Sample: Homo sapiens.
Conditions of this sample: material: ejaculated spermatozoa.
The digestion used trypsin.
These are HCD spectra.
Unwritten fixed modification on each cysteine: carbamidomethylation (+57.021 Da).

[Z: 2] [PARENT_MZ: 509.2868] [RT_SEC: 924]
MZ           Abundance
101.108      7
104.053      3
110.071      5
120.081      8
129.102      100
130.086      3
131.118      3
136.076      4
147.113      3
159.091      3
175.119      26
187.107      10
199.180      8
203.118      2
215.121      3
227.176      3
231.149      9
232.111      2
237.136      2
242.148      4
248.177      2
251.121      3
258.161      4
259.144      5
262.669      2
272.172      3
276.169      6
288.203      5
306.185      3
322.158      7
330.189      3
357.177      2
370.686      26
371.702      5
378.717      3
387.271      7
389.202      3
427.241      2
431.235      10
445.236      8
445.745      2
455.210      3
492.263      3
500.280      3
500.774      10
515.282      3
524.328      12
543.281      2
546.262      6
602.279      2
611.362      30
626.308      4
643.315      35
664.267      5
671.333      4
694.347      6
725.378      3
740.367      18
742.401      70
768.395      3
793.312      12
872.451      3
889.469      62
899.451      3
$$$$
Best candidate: KFMSHVIR
Match probability: 99%
Could also be: none in contention
Mods: none; Molecular formula: C46H76N14O10S; Calculated mass: 1016.5590 Da; Stretches of unproven order: none
Annotation: 742.401 [y6]; 889.469 [y7]; 611.362 [y5]; 175.119 [y1]; 524.328 [y4]; 500.774 [p-17^2]; 120.081 [F immonium]; 445.236 [y7^2]; 387.271 [y3]; 101.108 [a1]; 276.169 [b2]; 110.071 [H immonium]; 259.144 [b2-17]; 288.203 [y2]; 371.702 [y6^2]; 258.161 [b2-18]; 500.280 [p-18^2]; 104.053 [M immonium]; 455.210 [internal-MSHV]; 389.202 [b3-18]; 306.185 [y5^2]; 872.451 [y7-17]; 725.378 [y6-17]; 262.669 [y4^2]; 357.177 [b6-17^2]; 248.177 [a2]; 237.136 [internal-HV]